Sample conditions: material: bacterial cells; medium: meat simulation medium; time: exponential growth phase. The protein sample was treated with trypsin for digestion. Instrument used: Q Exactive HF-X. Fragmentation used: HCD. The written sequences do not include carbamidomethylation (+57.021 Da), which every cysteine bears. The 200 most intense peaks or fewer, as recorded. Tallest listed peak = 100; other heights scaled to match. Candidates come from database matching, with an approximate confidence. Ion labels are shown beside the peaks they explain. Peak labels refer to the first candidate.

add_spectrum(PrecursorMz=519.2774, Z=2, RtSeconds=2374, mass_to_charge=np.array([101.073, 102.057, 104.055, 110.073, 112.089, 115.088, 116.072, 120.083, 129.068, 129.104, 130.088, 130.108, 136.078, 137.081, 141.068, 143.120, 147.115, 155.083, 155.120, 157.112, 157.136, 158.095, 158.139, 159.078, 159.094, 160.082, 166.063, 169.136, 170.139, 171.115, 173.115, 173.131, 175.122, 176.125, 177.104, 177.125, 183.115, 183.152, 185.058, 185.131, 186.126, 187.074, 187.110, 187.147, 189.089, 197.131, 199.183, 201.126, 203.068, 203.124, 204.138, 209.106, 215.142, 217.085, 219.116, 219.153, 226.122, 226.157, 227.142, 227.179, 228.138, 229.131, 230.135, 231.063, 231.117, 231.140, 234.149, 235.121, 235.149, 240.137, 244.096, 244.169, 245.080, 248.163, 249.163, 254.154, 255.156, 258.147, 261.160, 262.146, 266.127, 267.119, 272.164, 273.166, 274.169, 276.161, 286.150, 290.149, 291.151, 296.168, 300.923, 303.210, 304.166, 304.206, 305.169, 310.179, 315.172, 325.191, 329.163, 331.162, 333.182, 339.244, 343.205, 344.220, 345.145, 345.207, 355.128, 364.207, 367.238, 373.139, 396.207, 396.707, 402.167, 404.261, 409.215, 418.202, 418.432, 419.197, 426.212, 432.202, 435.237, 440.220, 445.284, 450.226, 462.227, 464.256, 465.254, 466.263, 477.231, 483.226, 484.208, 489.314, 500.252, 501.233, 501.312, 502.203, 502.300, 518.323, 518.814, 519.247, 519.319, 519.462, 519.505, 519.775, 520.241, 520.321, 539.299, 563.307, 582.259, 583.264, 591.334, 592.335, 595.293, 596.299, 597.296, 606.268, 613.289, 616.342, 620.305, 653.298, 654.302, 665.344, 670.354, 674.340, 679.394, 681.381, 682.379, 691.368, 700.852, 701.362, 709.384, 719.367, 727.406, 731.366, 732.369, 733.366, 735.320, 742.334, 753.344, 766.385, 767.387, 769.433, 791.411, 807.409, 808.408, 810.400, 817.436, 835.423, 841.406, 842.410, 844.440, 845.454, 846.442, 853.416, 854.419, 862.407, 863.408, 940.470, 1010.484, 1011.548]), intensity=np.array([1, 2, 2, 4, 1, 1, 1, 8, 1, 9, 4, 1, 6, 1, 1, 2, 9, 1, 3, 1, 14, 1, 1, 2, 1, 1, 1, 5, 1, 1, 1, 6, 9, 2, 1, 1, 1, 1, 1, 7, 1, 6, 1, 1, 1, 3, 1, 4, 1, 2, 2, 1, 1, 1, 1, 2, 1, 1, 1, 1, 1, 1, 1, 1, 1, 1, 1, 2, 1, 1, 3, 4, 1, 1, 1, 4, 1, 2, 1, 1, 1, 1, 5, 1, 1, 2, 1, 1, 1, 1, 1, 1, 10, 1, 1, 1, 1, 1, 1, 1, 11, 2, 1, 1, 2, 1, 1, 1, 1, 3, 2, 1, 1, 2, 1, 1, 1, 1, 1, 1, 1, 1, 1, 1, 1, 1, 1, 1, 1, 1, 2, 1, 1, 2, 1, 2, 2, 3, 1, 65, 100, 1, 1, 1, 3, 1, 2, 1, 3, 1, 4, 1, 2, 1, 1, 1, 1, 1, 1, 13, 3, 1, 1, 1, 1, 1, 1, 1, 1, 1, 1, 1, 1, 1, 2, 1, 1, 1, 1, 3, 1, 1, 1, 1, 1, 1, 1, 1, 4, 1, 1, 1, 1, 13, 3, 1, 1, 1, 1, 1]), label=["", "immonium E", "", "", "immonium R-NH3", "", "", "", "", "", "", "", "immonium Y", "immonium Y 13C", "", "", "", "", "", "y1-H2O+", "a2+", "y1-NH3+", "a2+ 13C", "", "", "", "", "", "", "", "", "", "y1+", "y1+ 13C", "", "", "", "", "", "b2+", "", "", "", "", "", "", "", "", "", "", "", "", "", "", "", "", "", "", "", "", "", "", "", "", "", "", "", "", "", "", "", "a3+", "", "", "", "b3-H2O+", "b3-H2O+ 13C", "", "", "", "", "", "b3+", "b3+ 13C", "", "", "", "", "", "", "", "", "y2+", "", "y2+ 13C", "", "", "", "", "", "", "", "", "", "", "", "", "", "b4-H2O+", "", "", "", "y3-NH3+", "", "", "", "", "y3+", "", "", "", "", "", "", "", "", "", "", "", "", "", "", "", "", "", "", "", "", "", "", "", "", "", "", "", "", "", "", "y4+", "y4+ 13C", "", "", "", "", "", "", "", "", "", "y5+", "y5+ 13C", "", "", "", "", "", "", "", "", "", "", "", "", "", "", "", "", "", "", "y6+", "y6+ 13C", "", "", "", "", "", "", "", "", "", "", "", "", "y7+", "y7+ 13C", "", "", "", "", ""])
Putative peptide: ALSIAYDER
Certainty: good
Other possibilities: n/a
Modified residues: none; Precursor error: +20.5 ppm; Bonds covered: 7 of 8; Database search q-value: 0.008; Protein match: ABC transporter ATP-binding protein (fecE, A0A1D2K9J8); Position in protein: 8-16; Protein's organism: Brochothrix thermosphacta; Neutral mass: 1036.540 Da; Residues whose order the peaks leave open: A1-L2